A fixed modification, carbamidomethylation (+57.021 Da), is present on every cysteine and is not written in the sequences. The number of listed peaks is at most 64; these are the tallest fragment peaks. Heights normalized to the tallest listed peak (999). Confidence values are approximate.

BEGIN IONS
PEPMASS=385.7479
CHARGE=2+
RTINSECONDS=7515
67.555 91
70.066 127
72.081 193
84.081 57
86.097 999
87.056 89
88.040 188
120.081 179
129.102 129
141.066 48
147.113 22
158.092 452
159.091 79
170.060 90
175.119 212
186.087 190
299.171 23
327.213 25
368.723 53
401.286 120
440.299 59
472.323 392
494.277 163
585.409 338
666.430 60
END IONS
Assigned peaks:
  175.119 y1 +R
  401.286 y3 +LL
  472.323 y4 +A
  585.409 y5 +L
  186.087 b2 +NA
  299.171 b3 +L
  87.056 a1
  158.092 a2
  86.097 Imm-L/I
Best hit: NALALLR [90%]
Elemental formula: C34H63N11O9
Calculated monoisotopic mass: 769.4810 Da
Precursor error: +0.3 ppm
Explained intensity: 64%
Backbone bonds with an ion: 4 of 6
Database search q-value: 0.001
Protein match: Transcriptional regulator, LysR family (PP_2436, Q88K55)
Species: Pseudomonas putida
Observed mass: 769.481 Da

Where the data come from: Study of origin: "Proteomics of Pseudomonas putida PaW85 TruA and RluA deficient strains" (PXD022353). The sample was obtained from Pseudomonas putida KT2440. Recorded for this sample: strain: PaW85 (KT2440 isogenic); material: whole cells; genotype: wild type; medium: M9 glucose + casamino acids; time: mid-log phase. Proteins were digested with trypsin. The data come from LTQ Orbitrap XL.